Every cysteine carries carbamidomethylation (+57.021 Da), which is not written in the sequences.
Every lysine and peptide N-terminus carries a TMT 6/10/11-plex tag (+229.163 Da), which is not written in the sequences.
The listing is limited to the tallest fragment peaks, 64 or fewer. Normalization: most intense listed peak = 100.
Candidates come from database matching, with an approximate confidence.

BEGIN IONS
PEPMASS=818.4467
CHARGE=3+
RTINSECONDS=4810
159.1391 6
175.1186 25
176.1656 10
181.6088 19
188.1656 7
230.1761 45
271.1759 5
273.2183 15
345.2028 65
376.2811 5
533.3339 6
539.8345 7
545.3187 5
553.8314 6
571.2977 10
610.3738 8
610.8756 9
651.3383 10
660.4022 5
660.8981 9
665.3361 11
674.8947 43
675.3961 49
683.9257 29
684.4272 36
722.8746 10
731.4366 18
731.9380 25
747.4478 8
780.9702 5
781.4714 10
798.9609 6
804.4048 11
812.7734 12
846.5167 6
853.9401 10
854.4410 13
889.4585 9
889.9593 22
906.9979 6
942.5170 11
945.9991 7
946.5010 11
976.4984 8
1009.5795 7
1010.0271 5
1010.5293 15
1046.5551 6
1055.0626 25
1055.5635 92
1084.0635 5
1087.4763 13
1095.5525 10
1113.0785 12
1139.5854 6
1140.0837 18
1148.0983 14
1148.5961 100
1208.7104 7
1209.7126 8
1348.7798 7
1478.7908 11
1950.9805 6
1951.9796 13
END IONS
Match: DPEASENDKYVALQFLR 0.99
Formula: C104[13C]8H175N25[15N]2O34 | Bond coverage: 10 of 16 | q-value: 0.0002 | Observed mass: 2452.318 Da
Fragment annotation: y1 = 175.12 | y2-NH3 = 271.18 | b1 = 345.20 | y4-H2O = 545.32 | b3 = 571.30 | y9++ = 683.93 | y9++ M+1 = 684.43 | b9++ = 722.87 | y6 = 747.45 | b10++ = 804.40 | precursor-NH3+++ = 812.77 | y7 = 846.52 | b11++ = 853.94 | b11++ M+1 = 854.44 | b12++ = 889.46 | b13++ = 946.00 | b13++ M+1 = 946.50 | y8 = 1009.58 | b14++ = 1010.03 | y16-NH3++ = 1046.56 | y16++ = 1055.06 | b8 = 1087.48 | b16++ = 1140.08

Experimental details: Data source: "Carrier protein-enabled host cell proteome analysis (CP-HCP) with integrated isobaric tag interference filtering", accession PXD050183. Organism of origin: Escherichia coli. Sample details: strain: DH5-alpha; material: cell lysate digest; medium: LB broth. Enzyme: trypsin. Instrument: Orbitrap Fusion; fragmentation: HCD.